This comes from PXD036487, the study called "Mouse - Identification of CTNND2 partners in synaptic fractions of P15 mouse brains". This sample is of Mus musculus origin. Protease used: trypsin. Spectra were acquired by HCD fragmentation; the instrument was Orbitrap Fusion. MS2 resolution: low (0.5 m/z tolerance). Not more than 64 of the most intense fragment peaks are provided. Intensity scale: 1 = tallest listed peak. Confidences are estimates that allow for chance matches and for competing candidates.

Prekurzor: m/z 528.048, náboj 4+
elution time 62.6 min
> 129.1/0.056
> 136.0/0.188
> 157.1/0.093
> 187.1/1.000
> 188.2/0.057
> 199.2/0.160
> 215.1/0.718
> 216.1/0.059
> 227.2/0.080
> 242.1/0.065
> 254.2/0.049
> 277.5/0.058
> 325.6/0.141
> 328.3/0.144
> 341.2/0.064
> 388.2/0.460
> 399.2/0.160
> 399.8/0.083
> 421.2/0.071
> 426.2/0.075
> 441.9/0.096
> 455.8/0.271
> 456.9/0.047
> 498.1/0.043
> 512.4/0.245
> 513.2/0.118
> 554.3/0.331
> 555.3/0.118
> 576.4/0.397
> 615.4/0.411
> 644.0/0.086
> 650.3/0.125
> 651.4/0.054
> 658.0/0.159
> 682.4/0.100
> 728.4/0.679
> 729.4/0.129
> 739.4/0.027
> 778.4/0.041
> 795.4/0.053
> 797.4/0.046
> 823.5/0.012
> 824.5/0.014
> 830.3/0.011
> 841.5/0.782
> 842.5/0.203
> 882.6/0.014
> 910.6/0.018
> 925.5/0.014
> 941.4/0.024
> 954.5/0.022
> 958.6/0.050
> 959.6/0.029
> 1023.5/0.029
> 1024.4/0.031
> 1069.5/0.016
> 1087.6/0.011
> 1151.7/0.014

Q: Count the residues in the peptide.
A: 17 amino acid residues.

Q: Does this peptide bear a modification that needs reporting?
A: Modifications to report: none.

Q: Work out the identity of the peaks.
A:
554.3,y_5
682.4,y_6
795.4,y_7
958.6,y_8
650.3,b_5
325.6,b_5++
797.4,b_6
399.2,b_6++
455.8,b_7++
1023.5,b_8
512.4,b_8++
1151.7,b_9
576.4,b_9++
658.0,b_10++
187.1,y_2-NH3
941.4,y_8-NH3
254.2,b_2-NH3
136.0,imm. Y
555.3,y_5 isotope
651.4,b_5 isotope
959.6,y_8 isotope

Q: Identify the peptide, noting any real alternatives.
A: RNLEHFLLQYLQPRPGK (firm, 99%)

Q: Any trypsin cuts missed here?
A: 1, after R1.

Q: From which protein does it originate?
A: Mitochondrial tRNA-specific 2-thiouridylase 1 (Trmu, Q9DAT5), residues 227 to 243.